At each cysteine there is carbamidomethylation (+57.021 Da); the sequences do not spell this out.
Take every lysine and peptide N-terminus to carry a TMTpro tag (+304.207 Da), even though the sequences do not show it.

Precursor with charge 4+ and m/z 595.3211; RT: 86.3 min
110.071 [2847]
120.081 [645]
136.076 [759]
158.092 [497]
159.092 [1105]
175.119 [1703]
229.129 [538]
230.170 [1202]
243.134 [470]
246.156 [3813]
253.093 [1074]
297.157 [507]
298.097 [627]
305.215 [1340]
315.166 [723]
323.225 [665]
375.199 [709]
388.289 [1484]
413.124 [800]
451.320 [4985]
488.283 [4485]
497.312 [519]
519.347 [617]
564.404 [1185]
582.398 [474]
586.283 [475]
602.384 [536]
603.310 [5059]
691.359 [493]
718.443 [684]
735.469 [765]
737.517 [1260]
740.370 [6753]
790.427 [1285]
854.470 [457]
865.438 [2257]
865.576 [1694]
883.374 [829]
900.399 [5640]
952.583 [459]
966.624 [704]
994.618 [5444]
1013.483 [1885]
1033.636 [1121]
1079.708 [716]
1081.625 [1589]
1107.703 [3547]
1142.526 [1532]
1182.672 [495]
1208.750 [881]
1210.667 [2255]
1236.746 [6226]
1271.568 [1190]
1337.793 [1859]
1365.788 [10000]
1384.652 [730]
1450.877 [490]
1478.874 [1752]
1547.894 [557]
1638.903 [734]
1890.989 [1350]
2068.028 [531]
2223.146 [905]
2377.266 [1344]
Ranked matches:
- KQELEEICHDLEAR 0.99
Mods: only the fixed ones
Elemental formula: C89[13C]14H170N24[15N]4O33S
Theoretical neutral mass: 2377.2557 Da
Explained intensity: 72%
Bond coverage: 13 of 13
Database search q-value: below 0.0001
Protein match: Myosin-9 (Myh9, Q8VDD5)
Protein positions: 910-923
Species: Mus musculus
Neutral mass: 2377.255 Da
Peak identities: Imm-H (110.07); y1-NH3 (158.09); y1 (175.12); y2-NH3 (229.13); int(EL) (243.13); y2 (246.16); int(HD) (253.09); int(CH) (298.10); intact tag (305.22); y3 (375.20); int(CHD) (413.12); y4 (488.28); y5-NH3 (586.28); y5 (603.31); b1 (737.52); y6 (740.37); b2 (865.58); y7-NH3 (883.37); y7 (900.40); a3 (966.62); b3 (994.62); y8 (1013.48); a4 (1079.71); b4 (1107.70); y9 (1142.53); a5 (1208.75); b5 (1236.75); y10 (1271.57); a6 (1337.79); b6 (1365.79); y11 (1384.65); a7 (1450.88); b7 (1478.87); b8 (1638.90); b10 (1890.99)

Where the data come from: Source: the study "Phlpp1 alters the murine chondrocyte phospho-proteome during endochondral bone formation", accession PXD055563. Organism of origin: Mus musculus. Sample conditions: material: chondrocytes; extract: total protein (unenriched); fraction: 09. The proteins had been digested by trypsin. Measured on Orbitrap Fusion Lumos.